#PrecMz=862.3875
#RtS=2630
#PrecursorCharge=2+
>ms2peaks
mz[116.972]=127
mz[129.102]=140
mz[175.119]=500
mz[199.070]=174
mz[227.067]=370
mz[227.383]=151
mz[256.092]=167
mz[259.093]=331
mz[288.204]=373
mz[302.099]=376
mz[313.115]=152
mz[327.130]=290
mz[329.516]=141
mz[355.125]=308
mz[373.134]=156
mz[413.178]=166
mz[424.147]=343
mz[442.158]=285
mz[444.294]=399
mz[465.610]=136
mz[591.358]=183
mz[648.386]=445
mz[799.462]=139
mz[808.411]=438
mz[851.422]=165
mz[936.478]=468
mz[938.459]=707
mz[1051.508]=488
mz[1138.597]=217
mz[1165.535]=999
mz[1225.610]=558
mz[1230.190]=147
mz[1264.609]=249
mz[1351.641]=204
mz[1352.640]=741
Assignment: EDGASVNDQC(cam)GFGVLR
P(correct): 99%
Modified residues: carbamidomethylation on C10; Theoretical neutral mass: 1722.7631 Da; Error: -1.6 ppm; Bonds covered: 12 of 15; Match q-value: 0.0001; Protein match: Tetraspanin-10 (TSPAN10, Q9H1Z9)
Peak annotations:
1165.535  y10
175.119  y1
1051.508  y9
936.478  y8
648.386  y6
808.411  y7
444.294  y4
302.099  b3
288.204  y2
227.067  b2-H2O
355.125  b4-H2O
442.158  b5-H2O
1264.609  y11
1351.641  y12
591.358  y5
373.134  b4

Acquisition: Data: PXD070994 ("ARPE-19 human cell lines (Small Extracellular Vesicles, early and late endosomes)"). Taxon: Homo sapiens. Sample details: strain: ARPE-19; material: small extracellular vesicles. The protease used was trypsin. Tandem mass spectra were obtained on Q Exactive HF.